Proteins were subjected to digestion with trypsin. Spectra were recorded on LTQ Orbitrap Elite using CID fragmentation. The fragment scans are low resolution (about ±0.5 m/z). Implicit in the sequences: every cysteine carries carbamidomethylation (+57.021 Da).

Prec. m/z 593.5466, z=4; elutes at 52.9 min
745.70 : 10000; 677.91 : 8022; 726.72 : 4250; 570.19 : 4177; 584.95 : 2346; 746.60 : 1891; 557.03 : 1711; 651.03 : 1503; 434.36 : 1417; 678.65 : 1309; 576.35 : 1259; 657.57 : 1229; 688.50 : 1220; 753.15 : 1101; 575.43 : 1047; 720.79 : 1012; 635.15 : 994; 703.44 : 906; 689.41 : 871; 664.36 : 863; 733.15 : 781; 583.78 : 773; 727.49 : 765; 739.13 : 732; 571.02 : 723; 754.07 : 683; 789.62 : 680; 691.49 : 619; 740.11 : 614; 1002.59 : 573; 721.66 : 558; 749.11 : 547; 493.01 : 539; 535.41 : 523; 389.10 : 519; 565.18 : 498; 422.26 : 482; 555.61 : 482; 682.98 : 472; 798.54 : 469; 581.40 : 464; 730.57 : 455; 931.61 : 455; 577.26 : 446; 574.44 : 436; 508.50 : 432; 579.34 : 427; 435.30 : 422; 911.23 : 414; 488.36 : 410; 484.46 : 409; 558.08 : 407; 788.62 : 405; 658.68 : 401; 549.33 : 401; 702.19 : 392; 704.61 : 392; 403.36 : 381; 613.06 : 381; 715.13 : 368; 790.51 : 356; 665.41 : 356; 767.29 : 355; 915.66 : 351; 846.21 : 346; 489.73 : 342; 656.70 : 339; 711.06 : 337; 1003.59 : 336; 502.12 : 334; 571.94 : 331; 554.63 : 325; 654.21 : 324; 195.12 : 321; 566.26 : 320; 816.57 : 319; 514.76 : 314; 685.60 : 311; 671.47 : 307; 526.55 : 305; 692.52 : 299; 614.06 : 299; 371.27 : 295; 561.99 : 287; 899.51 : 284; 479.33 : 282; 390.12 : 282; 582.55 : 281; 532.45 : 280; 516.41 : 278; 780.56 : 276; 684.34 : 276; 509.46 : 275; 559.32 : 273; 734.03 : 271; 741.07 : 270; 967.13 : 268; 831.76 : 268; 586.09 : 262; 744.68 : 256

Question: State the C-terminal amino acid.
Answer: It is arginine (R).

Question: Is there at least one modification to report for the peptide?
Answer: No modification to report.

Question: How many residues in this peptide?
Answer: Residue count: 20.

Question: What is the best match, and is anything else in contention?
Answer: HGNILEIAQRENEATCFGRR - 0.99

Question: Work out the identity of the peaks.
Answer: b2 195.12; b4 422.26; y7++ 434.36; y14+++ 570.19; y16+++ 651.03; b6 664.36; b6 M+1 665.41; b12++ or y17+++ 688.50; y18+++ 726.72; y19+++ 745.70; b13++ 753.15

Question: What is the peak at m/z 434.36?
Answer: At m/z 434.36: y7++, corresponding to the last 7 residues (ATCFGRR), charge 2+.

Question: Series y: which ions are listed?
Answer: y7, y14, y16, y18 and y19.